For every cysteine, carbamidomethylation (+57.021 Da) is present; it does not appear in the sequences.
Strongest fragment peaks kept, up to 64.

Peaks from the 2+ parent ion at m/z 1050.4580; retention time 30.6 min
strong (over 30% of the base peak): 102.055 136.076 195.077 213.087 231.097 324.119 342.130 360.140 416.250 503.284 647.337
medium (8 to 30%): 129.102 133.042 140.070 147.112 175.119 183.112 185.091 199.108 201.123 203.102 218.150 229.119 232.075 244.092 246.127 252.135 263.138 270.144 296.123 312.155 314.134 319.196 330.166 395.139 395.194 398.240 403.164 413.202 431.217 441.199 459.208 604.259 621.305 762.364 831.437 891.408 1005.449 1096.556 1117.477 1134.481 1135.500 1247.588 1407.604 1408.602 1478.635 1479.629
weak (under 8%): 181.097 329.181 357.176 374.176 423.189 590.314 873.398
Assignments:
- y1 +K, 147.112
- y2 +A, 218.150
- y3 +T, 319.196
- y4 +P, 416.250
- y5 +S, 503.284
- y6 +S, 590.314
- y7 +G, 647.337
- y8 +D, 762.364
- y9 +E, 891.408
- y10 +N, 1005.449
- y11 +E, 1134.481
- y12 +I, 1247.588
- y13 +C, 1407.604
- y14 +A, 1478.635
- b2 +ET, 231.097
- b3 +E, 360.140
- b4 +V, 459.208
- y1-H2O, 129.102
- y2-NH3, 201.123
- y4-H2O, 398.240
- y9-H2O, 873.398
- y11-NH3, 1117.477
- b2-H2O, 213.087
- b3-H2O, 342.130
- b4-H2O, 441.199
- b5-H2O, 604.259
- a1, 102.055
- a2, 203.102
- a4, 431.217
- int(PT-H2O), 181.097
- int(SP), 185.091
- int(PT), 199.108
- int(EV), 229.119
- int(AC), 232.075
- int(EN), 244.092
- int(PTA-H2O), 252.135
- int(VY), 263.138
- int(PTA), 270.144
- int(TEV-H2O), 312.155
- int(TEV), 330.166
- int(IEN), 357.176
- int(YAC), 395.139
- int(CIE), 403.164
- imm. C(cam), 133.042
- imm. Y, 136.076
- y13 13C, 1408.602
- y14 13C, 1479.629
Candidate peptides:
- ETEVYACIENEDGSSPTAK (0.99)
PTMs: only the fixed ones
Formula: C86H134N22O37S
Error: +0.6 ppm
Bonds covered: 17 of 18
Observed mass: 2098.901 Da
Order not fixed by the main ion series: E1-T2

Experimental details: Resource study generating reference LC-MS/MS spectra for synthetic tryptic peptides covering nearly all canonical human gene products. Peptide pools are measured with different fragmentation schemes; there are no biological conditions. Conditions of this sample: run type: standard. MS/MS fragmentation: HCD. Source: synthetic peptides.